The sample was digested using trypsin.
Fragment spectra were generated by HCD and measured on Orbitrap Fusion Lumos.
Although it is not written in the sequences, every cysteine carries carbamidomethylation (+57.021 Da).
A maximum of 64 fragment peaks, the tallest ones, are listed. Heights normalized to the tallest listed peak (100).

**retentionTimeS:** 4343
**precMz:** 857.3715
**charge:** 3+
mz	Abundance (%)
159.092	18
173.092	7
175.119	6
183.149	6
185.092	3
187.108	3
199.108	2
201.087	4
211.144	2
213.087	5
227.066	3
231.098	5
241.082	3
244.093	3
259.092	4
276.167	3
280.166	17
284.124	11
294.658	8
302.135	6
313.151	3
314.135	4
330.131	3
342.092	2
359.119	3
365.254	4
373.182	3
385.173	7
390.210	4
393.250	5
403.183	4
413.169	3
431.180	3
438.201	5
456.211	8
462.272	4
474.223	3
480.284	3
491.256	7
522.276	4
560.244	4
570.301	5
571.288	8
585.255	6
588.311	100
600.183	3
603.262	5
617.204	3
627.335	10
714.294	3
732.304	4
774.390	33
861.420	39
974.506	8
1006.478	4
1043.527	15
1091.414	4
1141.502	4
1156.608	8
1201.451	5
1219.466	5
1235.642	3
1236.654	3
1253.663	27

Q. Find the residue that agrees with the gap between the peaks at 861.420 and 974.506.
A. Delta = 113.086; match: leucine or isoleucine (L/I) (residue mass 113.084).

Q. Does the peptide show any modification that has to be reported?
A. Yes; phosphorylation on S14.

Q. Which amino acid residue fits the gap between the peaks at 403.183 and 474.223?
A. The separation is 71.040, consistent with alanine (A) at residue mass 71.037.

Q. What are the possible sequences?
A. ATETAEEEDDQPLS(ph)LSWPTNTR (prob. 99%)

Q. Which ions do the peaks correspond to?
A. y1 at 175.119, y2 at 276.167, y3 at 390.210, y4 at 491.256, y5 at 588.311, y5^2 at 294.658, y6 at 774.390, y7 at 861.420, y8 at 974.506, y9 at 1141.502, b2 at 173.092, b3 at 302.135, b4 at 403.183, b5 at 474.223, b6 at 603.262, b7 at 732.304, b11 at 1219.466, y3-17 at 373.182, y5-18 at 570.301, y5-17 at 571.288, y9-98 at 1043.527, y10-98 at 1156.608, y11-98 at 1253.663, y11-98^2 at 627.335, b3-18 at 284.124, b4-18 at 385.173, b5-18 at 456.211, b6-18 at 585.255, b7-18 at 714.294, b11-18 at 1201.451, internal PL-28 at 183.149, internal PT at 199.108, internal AE at 201.087, internal PL at 211.144, internal TE-18 at 213.087, internal TE at 231.098, internal EE-18 at 241.082, internal DQ at 244.093, internal EE at 259.092, internal PTN at 313.151, internal AEE at 330.131, internal DDQ at 359.119, internal ETAE at 431.180, immonium W at 159.092

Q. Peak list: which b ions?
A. b2, b3, b4, b5, b6, b7 and b11.

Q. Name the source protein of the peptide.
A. Sodium/potassium/calcium exchanger 2 (Slc24a2, Q8BUN9), residues 452 to 473.

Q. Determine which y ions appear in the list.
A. y1, y2, y3, y4, y5, y6, y7, y8 and y9.

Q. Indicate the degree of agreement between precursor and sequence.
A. Calc. m/z 857.3692, error +2.7 ppm.